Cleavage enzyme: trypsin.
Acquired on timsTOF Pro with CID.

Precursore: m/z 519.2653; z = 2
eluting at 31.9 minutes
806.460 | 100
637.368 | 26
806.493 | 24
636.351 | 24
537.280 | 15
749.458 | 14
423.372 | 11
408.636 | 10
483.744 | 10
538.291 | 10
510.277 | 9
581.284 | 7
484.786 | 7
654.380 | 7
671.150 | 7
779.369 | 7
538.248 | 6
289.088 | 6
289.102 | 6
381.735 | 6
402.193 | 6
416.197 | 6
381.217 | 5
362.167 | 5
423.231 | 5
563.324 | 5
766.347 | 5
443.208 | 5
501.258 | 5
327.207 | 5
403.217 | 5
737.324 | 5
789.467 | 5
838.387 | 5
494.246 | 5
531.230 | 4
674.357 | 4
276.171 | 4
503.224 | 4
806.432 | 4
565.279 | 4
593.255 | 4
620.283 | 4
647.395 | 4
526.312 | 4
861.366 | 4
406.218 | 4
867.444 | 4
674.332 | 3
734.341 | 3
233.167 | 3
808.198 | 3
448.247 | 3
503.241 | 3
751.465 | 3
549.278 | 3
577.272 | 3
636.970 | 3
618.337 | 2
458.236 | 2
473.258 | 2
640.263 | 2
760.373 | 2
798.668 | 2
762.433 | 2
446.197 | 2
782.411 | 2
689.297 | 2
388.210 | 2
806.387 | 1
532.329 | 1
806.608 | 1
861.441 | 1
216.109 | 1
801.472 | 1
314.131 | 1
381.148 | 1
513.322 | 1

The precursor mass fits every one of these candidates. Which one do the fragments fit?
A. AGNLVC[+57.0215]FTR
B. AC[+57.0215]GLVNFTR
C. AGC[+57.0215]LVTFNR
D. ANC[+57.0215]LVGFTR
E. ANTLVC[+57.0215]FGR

Best fit: B
Looking at matched b and y ions, we get 3 for A, 8 for B, 5 for C, 3 for D and 2 for E.

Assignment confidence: very strong, 99%
Annotated peaks:
- y(7), 806.460
- y(5), 636.351
- y(4), 537.280
- y(8)^2+, 483.744
- b(3), 289.102
- y(3), 423.231
- b(5), 501.258
- int. LVN, 327.207
- y(2), 276.171
- y(3)-17, 406.218
- y(5)-18, 618.337
- a(5), 473.258